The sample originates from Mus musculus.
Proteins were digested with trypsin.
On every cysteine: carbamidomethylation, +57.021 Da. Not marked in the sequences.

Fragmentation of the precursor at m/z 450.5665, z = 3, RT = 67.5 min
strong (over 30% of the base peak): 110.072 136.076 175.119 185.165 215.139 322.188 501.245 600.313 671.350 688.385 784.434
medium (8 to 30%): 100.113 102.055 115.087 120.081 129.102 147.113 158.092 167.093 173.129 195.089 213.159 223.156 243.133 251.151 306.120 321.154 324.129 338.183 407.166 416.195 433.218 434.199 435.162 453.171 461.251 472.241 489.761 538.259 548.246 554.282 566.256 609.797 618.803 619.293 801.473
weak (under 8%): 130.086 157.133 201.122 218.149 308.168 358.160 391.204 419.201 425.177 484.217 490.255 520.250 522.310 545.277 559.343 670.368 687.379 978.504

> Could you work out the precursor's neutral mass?
1348.678 Da = 3 × (m/z − 1.00728).

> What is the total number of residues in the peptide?
Length: 11 residues.

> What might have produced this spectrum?
IEEGHLAVYYR
Chance of being right: 99%

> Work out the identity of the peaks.
671.350	y5
110.072	imm(H)
784.434	y6
175.119	y1
322.188	internal HLA
600.313	y4
501.245	y3
136.076	imm(Y)
215.139	a2
609.797	y10-18^2
324.129	internal EGH
158.092	y1-17
461.251	y7^2
195.089	internal GH
453.171	internal EEGH
167.093	internal GH-28
566.256	b5
306.120	internal EGH-18
338.183	y2
618.803	y10^2
243.133	b2
102.055	imm(E)
321.154	y2-17
538.259	a5
251.151	internal HL
548.246	b5-18
223.156	internal HL-28
489.761	y8^2
554.282	y9^2
484.217	y3-17
545.277	y9-18^2